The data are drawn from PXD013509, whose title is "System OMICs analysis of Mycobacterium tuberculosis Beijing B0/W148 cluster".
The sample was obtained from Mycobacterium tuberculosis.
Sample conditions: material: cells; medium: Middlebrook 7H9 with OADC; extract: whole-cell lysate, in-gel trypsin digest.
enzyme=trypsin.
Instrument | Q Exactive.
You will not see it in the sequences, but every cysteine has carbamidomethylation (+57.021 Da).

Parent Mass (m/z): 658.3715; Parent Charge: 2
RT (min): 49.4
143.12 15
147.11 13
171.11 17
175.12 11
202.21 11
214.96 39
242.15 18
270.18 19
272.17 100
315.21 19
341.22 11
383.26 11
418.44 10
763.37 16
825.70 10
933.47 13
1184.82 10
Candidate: AVVIAVGGVYDPR, 99%
Formula: C60H98N16O17; Calculated mass: 1314.7296 Da; Mass error: -0.9 ppm; Matched intensity: 62%; Bond coverage: 6 of 12; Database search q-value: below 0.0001; Organism: Mycobacterium tuberculosis
Fragment assignments:
y2: 272.17
b3: 270.18
b2: 171.11
y7: 763.37
a2: 143.12
y9: 933.47
int(IAVG): 341.22
y1: 175.12
b4: 383.26